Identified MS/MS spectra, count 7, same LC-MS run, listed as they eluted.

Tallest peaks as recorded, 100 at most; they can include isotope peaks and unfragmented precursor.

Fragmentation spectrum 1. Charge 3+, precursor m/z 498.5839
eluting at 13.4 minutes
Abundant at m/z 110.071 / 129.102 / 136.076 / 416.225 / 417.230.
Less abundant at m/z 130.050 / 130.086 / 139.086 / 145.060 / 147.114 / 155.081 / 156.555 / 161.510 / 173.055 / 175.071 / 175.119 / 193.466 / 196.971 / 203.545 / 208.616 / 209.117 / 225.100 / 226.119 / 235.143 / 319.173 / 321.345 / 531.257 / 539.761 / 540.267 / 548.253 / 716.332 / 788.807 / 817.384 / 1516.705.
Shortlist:
* (-17.03)-QAVEHSVTKDPSGR, probability 90%
Precursor mass error: +1.9 ppm | Intensity explained: 57% | Precursor neutral mass: 1492.730 Da
Assignments: 110.071 imm(H); 145.060 internal SG; 155.081 a2; 175.119 y1; 208.616 y4++; 209.117 y4++ iso1; 225.100 internal HS; 319.173 y3; 416.225 y4; 417.230 y4 iso1; 531.257 y5; 539.761 b10++; 548.253 b5; 716.332 b7-H2O; 817.384 b8-H2O

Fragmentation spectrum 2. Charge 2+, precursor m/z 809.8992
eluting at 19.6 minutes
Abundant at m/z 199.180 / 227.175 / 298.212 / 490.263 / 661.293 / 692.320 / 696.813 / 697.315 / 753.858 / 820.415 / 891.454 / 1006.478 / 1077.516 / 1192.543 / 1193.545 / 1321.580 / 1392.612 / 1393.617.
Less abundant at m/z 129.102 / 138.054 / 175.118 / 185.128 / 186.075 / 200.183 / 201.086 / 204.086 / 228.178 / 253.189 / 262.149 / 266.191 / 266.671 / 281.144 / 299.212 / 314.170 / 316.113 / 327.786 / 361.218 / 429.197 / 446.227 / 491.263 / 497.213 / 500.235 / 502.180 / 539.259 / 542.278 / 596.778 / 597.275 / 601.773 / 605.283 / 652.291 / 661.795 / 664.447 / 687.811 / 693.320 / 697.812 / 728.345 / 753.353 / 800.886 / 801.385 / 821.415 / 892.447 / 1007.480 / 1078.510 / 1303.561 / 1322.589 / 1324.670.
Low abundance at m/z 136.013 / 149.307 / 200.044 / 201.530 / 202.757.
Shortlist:
* LLAEDADAKSDEVSR, probability 99%
Precursor mass error: -0.5 ppm | Intensity explained: 89% | Precursor neutral mass: 1617.784 Da
Assignments: 175.118 y1; 185.128 internal LA; 199.180 a2; 200.183 a2 iso1; 201.086 internal AE; 227.175 b2; 228.178 b2 iso1; 262.149 y2; 298.212 b3; 299.212 b3 iso1; 314.170 internal LAE; 316.113 internal AED; 361.218 y3; 429.197 internal LAED; 446.227 y8++; 490.263 y4; 491.263 y4 iso1; 539.259 y10++; 542.278 b5; 596.778 y11++; 597.275 y11++ iso1; 605.283 y5; 652.291 y12-H2O++; 661.293 y12++; 661.795 y12++ iso1; 687.811 y13-H2O++; 692.320 y6; 693.320 y6 iso1; 696.813 y13++; 697.315 y13++ iso1; 697.812 y13++ iso2; 728.345 b7; 753.353 y14++; 753.858 y14++ iso1; 800.886 precursor-H2O++; 801.385 precursor-H2O++ iso1; 820.415 y7; 821.415 y7 iso1; 891.454 y8; 1006.478 y9; 1007.480 y9 iso1; 1077.516 y10; 1078.510 y10 iso1; 1192.543 y11; 1193.545 y11 iso1; 1303.561 y12-H2O; 1321.580 y12; 1322.589 y12 iso1; 1392.612 y13; 1393.617 y13 iso1

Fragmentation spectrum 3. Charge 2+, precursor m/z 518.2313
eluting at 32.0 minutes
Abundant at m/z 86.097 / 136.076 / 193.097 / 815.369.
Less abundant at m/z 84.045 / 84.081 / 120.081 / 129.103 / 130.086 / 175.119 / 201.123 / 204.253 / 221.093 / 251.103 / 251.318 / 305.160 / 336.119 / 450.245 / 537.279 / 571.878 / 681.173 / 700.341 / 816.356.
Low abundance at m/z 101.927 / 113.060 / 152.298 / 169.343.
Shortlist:
* GYDYSGAFR, probability 99%
Precursor mass error: +2.2 ppm | Intensity explained: 74% | Precursor neutral mass: 1034.448 Da
Assignments: 120.081 imm(F); 136.076 imm(Y); 175.119 y1; 193.097 a2; 221.093 b2; 251.103 internal YS; 305.160 y2-NH3; 336.119 b3; 450.245 y4; 537.279 y5; 700.341 y6; 815.369 y7

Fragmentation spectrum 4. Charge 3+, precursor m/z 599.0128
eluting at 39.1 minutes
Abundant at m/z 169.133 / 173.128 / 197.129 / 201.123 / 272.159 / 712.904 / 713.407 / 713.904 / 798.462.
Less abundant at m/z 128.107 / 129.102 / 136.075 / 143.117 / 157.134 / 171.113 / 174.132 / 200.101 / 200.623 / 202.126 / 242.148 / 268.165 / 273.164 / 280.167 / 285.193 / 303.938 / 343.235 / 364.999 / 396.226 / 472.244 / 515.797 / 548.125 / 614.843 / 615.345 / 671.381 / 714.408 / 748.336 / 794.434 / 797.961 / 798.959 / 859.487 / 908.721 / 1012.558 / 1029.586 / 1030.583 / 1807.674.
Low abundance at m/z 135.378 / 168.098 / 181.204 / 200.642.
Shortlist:
* TVAVPVAQPVYIERPR, probability 90%
Precursor mass error: +0.8 ppm | Intensity explained: 76% | Precursor neutral mass: 1794.017 Da
Assignments: 136.075 imm(Y); 143.117 internal VA-CO; 169.133 internal VP-CO; 171.113 internal VA; 173.128 a2; 174.132 a2 iso1; 197.129 internal VP; 200.101 internal AQ; 201.123 b2; 202.126 b2 iso1; 268.165 internal AVP; 272.159 b3; 273.164 b3 iso1; 396.226 internal PVAQ; 614.843 y10++; 615.345 y10++ iso1; 712.904 y12++; 713.407 y12++ iso1; 713.904 y12++ iso2; 714.408 y12++ iso3; 797.961 y14++; 1012.558 y8-NH3; 1029.586 y8; 1030.583 y8 iso1

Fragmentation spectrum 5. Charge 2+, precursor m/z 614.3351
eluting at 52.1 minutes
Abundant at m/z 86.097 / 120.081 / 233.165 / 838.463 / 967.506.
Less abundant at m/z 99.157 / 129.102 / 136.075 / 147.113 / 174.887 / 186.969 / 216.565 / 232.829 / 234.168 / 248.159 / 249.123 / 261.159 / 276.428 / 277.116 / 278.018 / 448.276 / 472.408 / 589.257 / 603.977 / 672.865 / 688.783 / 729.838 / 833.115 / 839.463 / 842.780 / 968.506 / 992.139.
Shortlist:
* LFEGGYLSLTK, probability 99%
Precursor mass error: +0.8 ppm | Intensity explained: 81% | Precursor neutral mass: 1226.656 Da
Assignments: 86.097 imm(L/I); 120.081 imm(F); 129.102 y1-H2O; 136.075 imm(Y); 147.113 y1; 233.165 a2; 234.168 a2 iso1; 248.159 y2; 249.123 internal FE-CO; 261.159 b2; 277.116 internal FE; 448.276 y4; 838.463 y8; 839.463 y8 iso1; 967.506 y9; 968.506 y9 iso1

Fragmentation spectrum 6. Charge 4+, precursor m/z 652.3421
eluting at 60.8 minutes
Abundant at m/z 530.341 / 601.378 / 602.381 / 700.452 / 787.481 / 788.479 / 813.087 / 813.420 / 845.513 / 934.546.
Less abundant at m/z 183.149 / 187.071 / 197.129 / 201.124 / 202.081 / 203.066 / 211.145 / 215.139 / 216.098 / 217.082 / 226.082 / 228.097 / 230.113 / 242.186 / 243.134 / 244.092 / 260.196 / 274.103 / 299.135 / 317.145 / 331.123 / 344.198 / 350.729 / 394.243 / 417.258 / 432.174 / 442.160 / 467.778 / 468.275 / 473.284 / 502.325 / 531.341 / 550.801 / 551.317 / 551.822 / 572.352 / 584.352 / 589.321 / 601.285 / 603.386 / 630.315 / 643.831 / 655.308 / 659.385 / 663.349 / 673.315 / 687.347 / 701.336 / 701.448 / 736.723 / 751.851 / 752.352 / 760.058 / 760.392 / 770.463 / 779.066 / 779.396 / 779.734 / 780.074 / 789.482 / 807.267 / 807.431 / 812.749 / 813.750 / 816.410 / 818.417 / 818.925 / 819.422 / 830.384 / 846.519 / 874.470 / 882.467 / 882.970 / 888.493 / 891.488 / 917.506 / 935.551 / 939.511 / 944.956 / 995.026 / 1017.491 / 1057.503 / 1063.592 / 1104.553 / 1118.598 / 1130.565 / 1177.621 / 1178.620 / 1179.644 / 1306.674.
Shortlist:
* AVTGASDQLKSELENEFSVALNRK, probability 99%
Precursor mass error: +1.7 ppm | Intensity explained: 67% | Precursor neutral mass: 2605.339 Da
Assignments: 201.124 internal VT; 203.066 internal SD; 215.139 internal EL-CO; 216.098 internal GAS; 217.082 internal SE; 230.113 internal TGA; 242.186 internal LK; 243.134 internal EL; 244.092 internal DQ; 274.103 internal ASD; 317.145 internal TGAS; 331.123 internal SDQ; 350.729 y6++; 394.243 y7++; 417.258 y3; 467.778 y8++; 530.341 y4; 531.341 y4 iso1; 584.352 y5-NH3; 589.321 y10++; 601.378 y5; 602.381 y5 iso1; 603.386 y5 iso2; 700.452 y6; 760.058 y20+++; 760.392 y20+++ iso1; 770.463 y7-NH3; 779.066 y21+++; 779.396 y21+++ iso1; 779.734 y21+++ iso2; 780.074 y21+++ iso3; 787.481 y7; 788.479 y7 iso1; 789.482 y7 iso2; 812.749 y22+++; 813.087 y22+++ iso1; 813.420 y22+++ iso2; 813.750 y22+++ iso3; 818.417 y14++; 818.925 y14++ iso1; 819.422 y14++ iso2; 882.467 y15++; 882.970 y15++ iso1; 917.506 y8-NH3; 934.546 y8; 935.551 y8 iso1; 944.956 b18-H2O++; 1063.592 y9; 1130.565 y20-H2O++; 1177.621 y10; 1178.620 y10 iso1; 1306.674 y11

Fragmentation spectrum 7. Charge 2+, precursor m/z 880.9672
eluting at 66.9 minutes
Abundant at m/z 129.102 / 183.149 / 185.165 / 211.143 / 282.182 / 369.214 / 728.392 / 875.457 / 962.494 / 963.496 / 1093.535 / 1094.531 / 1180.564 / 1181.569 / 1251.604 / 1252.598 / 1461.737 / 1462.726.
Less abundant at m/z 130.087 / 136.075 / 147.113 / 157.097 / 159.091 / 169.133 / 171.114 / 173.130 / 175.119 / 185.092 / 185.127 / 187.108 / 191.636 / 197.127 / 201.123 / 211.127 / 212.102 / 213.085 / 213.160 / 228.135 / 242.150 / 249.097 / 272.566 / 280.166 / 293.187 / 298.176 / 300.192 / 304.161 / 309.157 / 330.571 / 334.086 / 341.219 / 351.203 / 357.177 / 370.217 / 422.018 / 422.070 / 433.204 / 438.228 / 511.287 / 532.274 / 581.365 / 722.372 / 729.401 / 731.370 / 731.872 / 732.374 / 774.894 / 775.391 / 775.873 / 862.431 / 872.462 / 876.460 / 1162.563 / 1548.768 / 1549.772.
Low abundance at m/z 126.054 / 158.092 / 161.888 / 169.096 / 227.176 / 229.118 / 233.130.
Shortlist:
* LVSPLASMSFPVVEER, probability 99%
Precursor mass error: +1.1 ppm | Intensity explained: 80% | Precursor neutral mass: 1759.920 Da
Assignments: 157.097 internal SP-CO; 158.092 y1-NH3; 169.096 internal VS-H2O; 169.133 internal PV-CO; 175.119 y1; 183.149 internal PL-CO; 185.092 internal SP; 185.127 internal LA; 185.165 a2; 187.108 internal VS; 197.127 internal PV; 201.123 internal VE-CO; 211.143 internal PL; 213.160 b2; 229.118 internal VE; 280.166 internal SPL-H2O; 282.182 b3-H2O; 298.176 internal SPL; 300.192 b3; 304.161 y2; 369.214 internal SPLA; 370.217 internal SPLA iso1; 433.204 y3; 532.274 y4; 581.365 b6; 722.372 y13-H2O++; 728.392 y6; 729.401 y6 iso1; 731.370 y13++; 731.872 y13++ iso1; 732.374 y13++ iso2; 774.894 y14++; 775.391 y14++ iso1; 875.457 y7; 876.460 y7 iso1; 962.494 y8; 963.496 y8 iso1; 1093.535 y9; 1094.531 y9 iso1; 1162.563 y10-H2O; 1180.564 y10; 1181.569 y10 iso1; 1251.604 y11; 1252.598 y11 iso1; 1461.737 y13; 1548.768 y14; 1549.772 y14 iso1

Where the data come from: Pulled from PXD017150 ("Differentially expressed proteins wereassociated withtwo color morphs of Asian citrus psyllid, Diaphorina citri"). Biological source: Diaphorina citri. Whole psyllids cryoground, TCA/acetone precipitation, urea/TEAB resuspension, DTT reduction, MMTS alkylation, trypsin digestion, MCX SPE cleanup; LC-MS/MS on a Q Exactive. Cleavage enzyme: trypsin. Measurements were performed with Q Exactive as the instrument.